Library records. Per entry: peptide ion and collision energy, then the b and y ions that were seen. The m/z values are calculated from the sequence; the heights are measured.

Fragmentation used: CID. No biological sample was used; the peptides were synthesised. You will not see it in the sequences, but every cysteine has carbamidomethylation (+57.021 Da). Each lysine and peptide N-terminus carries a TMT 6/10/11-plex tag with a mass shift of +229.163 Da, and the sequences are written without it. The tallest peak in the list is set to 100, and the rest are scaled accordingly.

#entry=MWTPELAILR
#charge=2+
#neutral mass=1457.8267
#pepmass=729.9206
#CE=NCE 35
Ion m/z, norm. int., assignment
1098.63, 100, y9
811.50, 83, y7
585.41, 74, y5
874.43, 69, b5
648.34, 66, b3
912.55, 51, y8
361.21, 50, b1
1058.55, 42, b7
547.29, 40, b2
1171.64, 29, b8
1284.72, 26, b9
987.52, 15, b6
472.32, 6, y4
288.20, 3, y2
401.29, 3, y3
714.45, 3, y6

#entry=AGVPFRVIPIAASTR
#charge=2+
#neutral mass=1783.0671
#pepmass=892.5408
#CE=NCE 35
Ion m/z, norm. int., assignment
457.30, 100, b3
675.93, 62, b11(2+)
711.45, 57, b12(2+)
358.23, 54, b2
754.96, 54, b13(2+)
715.41, 50, y7
805.48, 50, b14(2+)
1069.67, 42, b8
927.56, 39, y9
664.40, 36, y12(2+)
1609.96, 36, b14
828.49, 33, y8
640.41, 25, b10(2+)
857.52, 20, b6
1350.85, 20, b11
1279.81, 18, b10
1421.88, 18, b12
301.21, 17, b1
713.93, 12, y13(2+)
1508.92, 12, b13
505.27, 11, y5
701.42, 11, b5
956.59, 11, b7
1327.78, 11, y12
742.44, 9, y14(2+)
535.34, 8, b8(2+)
583.87, 8, b9(2+)
434.24, 7, y4
554.35, 5, b4
363.20, 4, y3
1083.66, 4, y10
478.80, 3, b7(2+)
618.36, 3, y6
1230.73, 3, y11
276.17, 1, y2
542.34, 1, y10(2+)
1166.72, 1, b9
1483.87, 1, y14

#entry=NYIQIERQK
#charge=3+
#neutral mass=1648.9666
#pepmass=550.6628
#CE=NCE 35
Ion m/z, norm. int., assignment
748.42, 100, b4
330.72, 19, y3(2+)
507.28, 18, b2
504.33, 17, y2
376.28, 14, y1
620.36, 13, b3
653.89, 13, y8(2+)
990.55, 8, b6
573.83, 7, b7(2+)
861.50, 6, b5
344.21, 5, b1
572.36, 5, y7(2+)
637.86, 5, b8(2+)
451.78, 2, y5(2+)
515.81, 2, y6(2+)
660.44, 1, y3

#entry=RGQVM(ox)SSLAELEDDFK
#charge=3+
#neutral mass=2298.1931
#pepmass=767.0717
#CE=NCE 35
Ion m/z, norm. int., assignment
652.85, 100, b10(2+)
888.94, 69, b14(2+)
523.34, 62, y2
882.44, 59, y5
831.42, 52, b13(2+)
638.37, 48, y3
753.40, 48, y4
709.39, 34, b11(2+)
995.52, 31, y6
588.32, 28, b9(2+)
376.28, 24, y1
741.88, 24, y11(2+)
552.81, 17, b8(2+)
962.47, 17, b15(2+)
1124.57, 14, y7
496.26, 10, b7(2+)
1195.60, 10, y8
773.91, 7, b12(2+)
864.93, 7, y13(2+)
1304.68, 7, b10
377.20, 3, y4(2+)
670.42, 3, b4
1104.60, 3, b8
1175.64, 3, b9

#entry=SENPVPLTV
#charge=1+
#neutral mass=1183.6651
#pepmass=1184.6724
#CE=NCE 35
Ion m/z, norm. int., assignment
756.41, 100, b5
657.34, 25, b4
560.29, 24, b3
966.55, 24, b7
1067.59, 20, b8
446.24, 8, b2
739.43, 3, y7
853.46, 3, b6
429.27, 2, y4
625.39, 1, y6

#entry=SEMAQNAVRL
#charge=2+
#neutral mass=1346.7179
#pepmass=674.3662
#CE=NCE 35
Ion m/z, norm. int., assignment
446.24, 100, b2
608.82, 93, b9(2+)
902.49, 69, y8
577.29, 66, b3
961.46, 55, b7
776.38, 53, b5
648.32, 47, b4
1060.53, 38, b8
890.42, 34, b6
771.45, 32, y7
1031.53, 28, y9
317.20, 18, b1
700.41, 15, y6
572.35, 14, y5
458.31, 9, y4
516.27, 8, y9(2+)
288.20, 7, y2
387.27, 5, y3
350.71, 3, y6(2+)

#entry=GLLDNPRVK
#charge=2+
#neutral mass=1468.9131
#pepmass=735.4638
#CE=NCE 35
Ion m/z, norm. int., assignment
628.39, 100, b4
842.54, 91, y5
421.77, 27, y5(2+)
728.50, 16, y4
742.43, 11, b5
400.28, 10, b2
376.28, 8, y1
513.36, 8, b3
957.57, 8, y6
498.30, 7, b7(2+)
1070.65, 7, y7
287.19, 5, b1
475.34, 5, y2
1094.65, 4, b8
547.83, 3, b8(2+)
995.58, 3, b7
1183.74, 2, y8
364.75, 1, y4(2+)
479.29, 1, y6(2+)
592.37, 1, y8(2+)
631.45, 1, y3

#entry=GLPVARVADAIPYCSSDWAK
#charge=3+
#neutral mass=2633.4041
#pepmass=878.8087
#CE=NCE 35
Ion m/z, norm. int., assignment
554.84, 100, b9(2+)
1001.52, 86, b17(2+)
633.39, 78, y3
646.90, 61, b11(2+)
590.36, 45, b10(2+)
1342.63, 44, y9
1292.79, 39, b11
1118.08, 31, y18(2+)
1526.75, 28, y11
671.82, 23, y9(2+)
835.45, 21, y5
922.48, 21, y6
376.28, 20, y1
1108.67, 18, b9
447.31, 15, y2
776.96, 15, b13(2+)
748.42, 14, y4
856.97, 14, b14(2+)
400.28, 13, b2
1082.51, 13, y7
695.42, 12, b12(2+)
1179.70, 12, b10
1130.08, 11, b19(2+)
596.40, 9, b4
1094.56, 8, b18(2+)
412.27, 6, b6(2+)
1245.58, 6, y8
900.49, 5, b15(2+)
944.00, 5, b16(2+)
287.19, 4, b1
497.33, 4, b3
667.43, 4, b5
728.36, 4, y10(2+)
763.88, 4, y11(2+)
823.54, 4, b6
993.64, 4, b8
821.39, 3, y12(2+)
1455.71, 3, y10
623.29, 2, y8(2+)
1020.01, 2, y16(2+)
1552.90, 2, b13
418.23, 1, y5(2+)
461.75, 1, y6(2+)
461.81, 1, b7(2+)
906.45, 1, y14(2+)
1069.55, 1, y17(2+)
1174.62, 1, y19(2+)

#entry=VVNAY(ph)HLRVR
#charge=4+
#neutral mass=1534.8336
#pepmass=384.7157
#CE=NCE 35
Ion m/z, norm. int., assignment
329.24, 100, b1
497.75, 94, y7(2+)
340.72, 79, y5(2+)
462.23, 76, y6(2+)
428.31, 65, b2
332.17, 51, y7(3+)
370.19, 51, y8(3+)
554.77, 42, y8(2+)
542.35, 33, b3
272.19, 28, y4(2+)
215.65, 22, y3(2+)
227.48, 14, y5(3+)
543.37, 12, y4
308.49, 10, y6(3+)
274.19, 6, y2
613.39, 6, b4
403.21, 5, y9(3+)
175.12, 4, y1
421.56, 4, b8(3+)
430.29, 4, y3
454.58, 4, b9(3+)
553.78, 1, b7(2+)

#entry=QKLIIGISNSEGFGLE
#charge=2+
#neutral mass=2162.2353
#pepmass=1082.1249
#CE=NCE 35
Ion m/z, norm. int., assignment
952.06, 100, b14(2+)
1008.60, 65, b15(2+)
923.55, 54, b13(2+)
1054.74, 48, b5
941.65, 40, b4
1224.84, 36, b7
850.01, 33, b12(2+)
821.50, 28, b11(2+)
828.57, 17, b3
1111.76, 16, b6
713.46, 15, b9(2+)
756.98, 10, b10(2+)
715.49, 9, b2
1311.88, 9, b8
1425.92, 9, b9
656.44, 7, b8(2+)
1222.59, 6, y12
1641.99, 6, b11
939.41, 5, y9
1109.51, 4, y11
1512.95, 4, b10
358.23, 2, b1
522.26, 2, y5
738.33, 2, y7
852.37, 2, y8
1699.02, 2, b12
465.23, 1, y4
651.30, 1, y6
1052.49, 1, y10
1806.02, 1, y15

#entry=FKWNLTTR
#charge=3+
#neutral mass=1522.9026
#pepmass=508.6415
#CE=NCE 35
Ion m/z, norm. int., assignment
574.34, 100, y7(2+)
624.88, 82, b6(2+)
675.40, 82, b7(2+)
517.81, 32, b4(2+)
367.75, 28, b2(2+)
175.12, 20, y1
460.79, 20, b3(2+)
490.30, 20, y4
377.24, 18, b1
604.34, 10, y5
790.42, 10, y6
276.17, 4, y2